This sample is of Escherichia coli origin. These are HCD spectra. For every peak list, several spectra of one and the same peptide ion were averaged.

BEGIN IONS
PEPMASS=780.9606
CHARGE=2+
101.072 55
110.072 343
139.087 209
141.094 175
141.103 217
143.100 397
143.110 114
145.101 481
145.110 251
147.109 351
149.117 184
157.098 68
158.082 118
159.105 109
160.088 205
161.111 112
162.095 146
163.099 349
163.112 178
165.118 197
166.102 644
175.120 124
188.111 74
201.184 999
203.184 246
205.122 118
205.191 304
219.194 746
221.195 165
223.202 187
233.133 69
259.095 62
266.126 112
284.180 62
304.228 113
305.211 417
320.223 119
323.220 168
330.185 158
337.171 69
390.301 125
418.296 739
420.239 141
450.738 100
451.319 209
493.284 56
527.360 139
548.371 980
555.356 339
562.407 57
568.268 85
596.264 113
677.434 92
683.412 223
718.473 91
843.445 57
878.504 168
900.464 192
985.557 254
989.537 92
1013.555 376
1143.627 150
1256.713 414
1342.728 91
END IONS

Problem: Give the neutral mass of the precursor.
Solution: Using (m/z − 1.00728) × 2, the mass is 1559.907 Da.

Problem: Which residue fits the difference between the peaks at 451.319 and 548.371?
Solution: The gap amounts to 97.052; the matching residue is proline (P) at residue mass 97.053.

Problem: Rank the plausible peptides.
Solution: [+304.2054]-LHQC[+57.0215]GLPK[+304.2054]
Confidence: 99%
Other contenders: none

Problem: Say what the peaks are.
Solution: 101.072 Q immonium; 110.072 H immonium; 305.211 intact tag; 390.301 a1+; 418.296 b1+; 450.738 b5++; 451.319 y1+; 527.360 a2+; 548.371 y2+; 555.356 b2+; 683.412 b3+; 718.473 y4+; 843.445 b4+; 878.504 y5+; 900.464 b5+; 985.557 a6+; 989.537 y6-NH3+; 1013.555 b6+; 1143.627 y7+

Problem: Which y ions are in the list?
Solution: y1, y2, y4, y5 and y7.